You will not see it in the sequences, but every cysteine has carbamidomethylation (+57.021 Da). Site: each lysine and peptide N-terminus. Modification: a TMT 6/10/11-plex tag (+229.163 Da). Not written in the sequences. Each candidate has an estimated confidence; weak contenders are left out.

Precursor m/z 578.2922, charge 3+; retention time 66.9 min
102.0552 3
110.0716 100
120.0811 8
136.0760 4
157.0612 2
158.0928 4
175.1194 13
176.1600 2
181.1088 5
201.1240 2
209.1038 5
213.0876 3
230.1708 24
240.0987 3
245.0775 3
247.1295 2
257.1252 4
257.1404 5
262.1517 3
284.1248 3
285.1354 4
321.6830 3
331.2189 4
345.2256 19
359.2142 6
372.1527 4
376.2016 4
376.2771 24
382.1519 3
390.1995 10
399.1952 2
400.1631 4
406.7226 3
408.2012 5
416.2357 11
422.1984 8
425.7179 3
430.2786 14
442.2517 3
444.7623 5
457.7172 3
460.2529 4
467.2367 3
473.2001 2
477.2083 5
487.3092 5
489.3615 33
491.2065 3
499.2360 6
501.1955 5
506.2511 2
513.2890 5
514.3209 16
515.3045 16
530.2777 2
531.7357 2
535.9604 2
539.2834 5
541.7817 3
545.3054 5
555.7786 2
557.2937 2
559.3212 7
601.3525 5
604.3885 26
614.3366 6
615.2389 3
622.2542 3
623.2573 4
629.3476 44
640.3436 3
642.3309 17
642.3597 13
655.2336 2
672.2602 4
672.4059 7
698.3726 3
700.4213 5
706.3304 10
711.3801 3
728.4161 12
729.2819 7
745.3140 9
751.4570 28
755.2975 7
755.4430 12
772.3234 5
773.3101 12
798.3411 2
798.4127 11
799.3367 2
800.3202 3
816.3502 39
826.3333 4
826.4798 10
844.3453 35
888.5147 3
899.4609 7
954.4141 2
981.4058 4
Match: EM(ox)AEHAM(ox)LVDLGR (very strong)
Mods: oxidation on M2 and oxidation on M7
Theoretical neutral mass: 1731.8487 Da
Precursor error: +3.5 ppm
Matched intensity: 31%
Cleavages seen: 10 of 12
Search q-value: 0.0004
Taxon: Desulfitobacterium hafniense
Measured neutral mass: 1731.855 Da
Fragment ions: 102.0552 Imm-E | 110.0716 Imm-H | 158.0928 y1-NH3 | 175.1194 y1 | 230.1708 cleaved tag | 331.2189 a1 | 345.2256 y3 | 359.2142 b1 | 422.1984 b5++ | 442.2517 b2-CH4SO | 457.7172 b6++ | 460.2529 y4 | 506.2511 b2 | 513.2890 b3-CH4SO | 559.3212 y5 | 642.3309 b4-CH4SO | 672.4059 y6 | 706.3304 b4 | 755.4430 y7-CH4SO | 826.4798 y8-CH4SO

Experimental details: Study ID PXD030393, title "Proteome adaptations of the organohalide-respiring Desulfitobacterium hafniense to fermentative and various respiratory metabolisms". Species sampled: Desulfitobacterium hafniense DCB-2. The sample: strain: DCB-2; material: cells; extract: OFF-Gel peptide fraction; fraction: 01. Enzyme used for proteolysis: trypsin. Which instrument and fragmentation? Orbitrap Fusion Lumos and HCD.